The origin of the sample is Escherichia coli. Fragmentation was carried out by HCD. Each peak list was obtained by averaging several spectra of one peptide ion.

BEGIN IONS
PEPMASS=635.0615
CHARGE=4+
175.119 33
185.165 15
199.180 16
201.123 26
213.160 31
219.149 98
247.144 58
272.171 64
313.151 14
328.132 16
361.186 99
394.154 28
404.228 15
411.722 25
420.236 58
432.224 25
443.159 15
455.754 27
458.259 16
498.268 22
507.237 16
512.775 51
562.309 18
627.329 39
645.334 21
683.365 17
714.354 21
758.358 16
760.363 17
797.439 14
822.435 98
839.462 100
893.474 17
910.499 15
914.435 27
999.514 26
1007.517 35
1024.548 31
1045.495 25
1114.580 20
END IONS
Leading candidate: C[Pyro-carbamidomethyl]ALDISGRPHLEYKAEFTYQR
ID confidence: 90%
Modified residues: cyclised carbamidomethylation on C1
Calculated mass: 2536.2169 Da
Matched intensity: 8%
Backbone bonds with an ion: 5 of 20
From protein: Histidine biosynthesis bifunctional protein HisB (hisB, P06987)
Protein's organism: Escherichia coli
Interpreted peaks: 175.119 is y1 | 328.132 is b3 | 443.159 is b4 | 714.354 is y5 | 914.435 is y7